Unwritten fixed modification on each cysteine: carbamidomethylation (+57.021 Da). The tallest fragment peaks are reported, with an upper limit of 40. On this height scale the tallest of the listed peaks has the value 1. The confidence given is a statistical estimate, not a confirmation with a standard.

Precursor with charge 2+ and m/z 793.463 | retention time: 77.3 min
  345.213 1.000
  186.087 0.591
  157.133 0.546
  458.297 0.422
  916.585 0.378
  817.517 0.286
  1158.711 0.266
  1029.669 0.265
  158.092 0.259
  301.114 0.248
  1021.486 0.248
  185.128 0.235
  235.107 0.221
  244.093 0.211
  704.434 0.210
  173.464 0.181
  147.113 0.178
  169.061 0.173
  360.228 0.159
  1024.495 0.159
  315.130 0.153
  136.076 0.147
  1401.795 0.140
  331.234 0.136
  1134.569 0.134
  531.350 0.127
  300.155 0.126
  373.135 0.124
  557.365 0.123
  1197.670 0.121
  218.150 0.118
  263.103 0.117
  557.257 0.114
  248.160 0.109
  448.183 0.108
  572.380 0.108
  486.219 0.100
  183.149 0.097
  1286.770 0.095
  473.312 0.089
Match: ALDGAEIVLFVLPTK
How sure: 0.99
Chemical formula: C75H124N16O21 | Matched intensity: 59% | Residues whose order the peaks leave open: A1-L2, G4-A5
Fragment assignments:
147.11: y1
157.13: a2
185.13: b2
244.09: DGA internal
248.16: y2
300.16: b3
345.21: y3
360.23: VLF internal
373.14: DGAE internal
458.30: y4
473.31: IVLF internal
557.26: b6
557.37: y5
704.43: y6
817.52: y7
916.59: y8
1029.67: y9
1158.71: y10
1286.77: y12
1401.80: y13

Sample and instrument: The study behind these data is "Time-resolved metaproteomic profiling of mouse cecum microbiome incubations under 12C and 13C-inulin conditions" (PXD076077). Proteolytic enzyme: trypsin. Instrument: Orbitrap Fusion; fragmentation: HCD.